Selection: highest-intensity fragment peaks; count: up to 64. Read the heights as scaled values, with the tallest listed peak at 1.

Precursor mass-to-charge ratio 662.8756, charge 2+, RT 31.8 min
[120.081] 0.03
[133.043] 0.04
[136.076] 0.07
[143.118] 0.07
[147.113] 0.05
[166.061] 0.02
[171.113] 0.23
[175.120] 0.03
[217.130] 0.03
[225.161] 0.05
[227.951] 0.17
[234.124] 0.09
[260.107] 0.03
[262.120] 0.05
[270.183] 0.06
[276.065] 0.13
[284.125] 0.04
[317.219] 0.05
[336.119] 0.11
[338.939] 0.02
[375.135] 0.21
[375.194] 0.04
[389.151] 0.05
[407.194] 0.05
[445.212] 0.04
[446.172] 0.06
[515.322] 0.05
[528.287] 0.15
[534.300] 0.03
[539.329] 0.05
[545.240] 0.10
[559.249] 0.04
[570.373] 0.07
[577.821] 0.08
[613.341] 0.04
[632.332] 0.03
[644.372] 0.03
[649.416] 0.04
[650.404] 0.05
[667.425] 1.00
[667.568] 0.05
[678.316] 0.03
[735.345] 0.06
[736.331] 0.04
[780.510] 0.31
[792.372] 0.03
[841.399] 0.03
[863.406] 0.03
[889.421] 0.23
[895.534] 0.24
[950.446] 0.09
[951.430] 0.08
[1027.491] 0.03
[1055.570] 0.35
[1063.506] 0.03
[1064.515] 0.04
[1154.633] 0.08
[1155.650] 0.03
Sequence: VAVC[Carbamidomethyl]DIPPRGLK (confidence 99%)
Modified residues: carbamidomethylation on C4 | Formula: C58H101N17O16S | Mass error: +2.5 ppm | Matched intensity: 64% | Backbone bonds with an ion: 9 of 11 | Measured neutral mass: 1323.737 Da | Order taken from the database: P8-R9, G10-L11
Identified fragments: {"667.43": "y6", "1055.57": "y9", "780.51": "y7", "895.53": "y8", "171.11": "b2", "375.14": "VC[Carbamidomethyl]D internal", "528.29": "y9²⁺", "276.07": "C[Carbamidomethyl]D internal", "545.24": "b5", "1154.63": "y10", "577.82": "y10²⁺", "143.12": "a2", "570.37": "y5", "446.17": "AVC[Carbamidomethyl]D internal", "270.18": "b3", "389.15": "C[Carbamidomethyl]DI internal", "650.40": "y6-NH3", "147.11": "y1", "317.22": "y3", "613.34": "y11²⁺", "133.04": "imm. C(cam)", "260.11": "VC[Carbamidomethyl] internal"}

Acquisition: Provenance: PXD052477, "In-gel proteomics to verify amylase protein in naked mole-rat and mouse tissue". The study's record names Mus musculus and Heterocephalus glaber. Sample conditions: extract: in-gel tryptic digest. The enzyme used for digestion was trypsin. Acquired on Orbitrap Exploris 480 with HCD.